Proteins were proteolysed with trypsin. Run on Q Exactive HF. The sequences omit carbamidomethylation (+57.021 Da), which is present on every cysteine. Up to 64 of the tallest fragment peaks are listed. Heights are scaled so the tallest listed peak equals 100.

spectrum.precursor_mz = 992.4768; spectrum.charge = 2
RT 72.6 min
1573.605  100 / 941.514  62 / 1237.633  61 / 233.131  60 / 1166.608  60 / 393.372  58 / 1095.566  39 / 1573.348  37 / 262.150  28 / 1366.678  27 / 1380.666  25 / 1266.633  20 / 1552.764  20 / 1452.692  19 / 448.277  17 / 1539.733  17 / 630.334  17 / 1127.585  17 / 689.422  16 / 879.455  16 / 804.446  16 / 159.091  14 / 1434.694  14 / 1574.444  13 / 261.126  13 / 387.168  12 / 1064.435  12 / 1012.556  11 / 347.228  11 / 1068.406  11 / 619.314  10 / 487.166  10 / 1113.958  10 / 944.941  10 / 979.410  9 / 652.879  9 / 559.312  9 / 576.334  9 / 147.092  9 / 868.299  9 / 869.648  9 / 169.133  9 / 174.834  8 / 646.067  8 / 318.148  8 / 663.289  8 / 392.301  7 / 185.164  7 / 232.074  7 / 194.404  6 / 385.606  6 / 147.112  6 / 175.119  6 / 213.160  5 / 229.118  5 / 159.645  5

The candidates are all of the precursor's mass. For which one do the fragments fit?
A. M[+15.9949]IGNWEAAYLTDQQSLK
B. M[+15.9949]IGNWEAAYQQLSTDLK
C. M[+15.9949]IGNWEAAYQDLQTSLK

C, that is, M[+15.9949]IGNWEAAYQDLQTSLK.

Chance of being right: 99%
Identified fragments: 147.112 -> y1 | 159.091 -> imm(W) | 233.131 -> a2 | 261.126 -> b2 | 318.148 -> b3 | 347.228 -> y3 | 387.168 -> internal WEA | 448.277 -> y4 | 559.312 -> y5-NH3 | 576.334 -> y5 | 619.314 -> y11 2+ | 689.422 -> y6 | 804.446 -> y7 | 1095.566 -> y9 | 1166.608 -> y10 | 1237.633 -> y11 | 1366.678 -> y12 | 1552.764 -> y13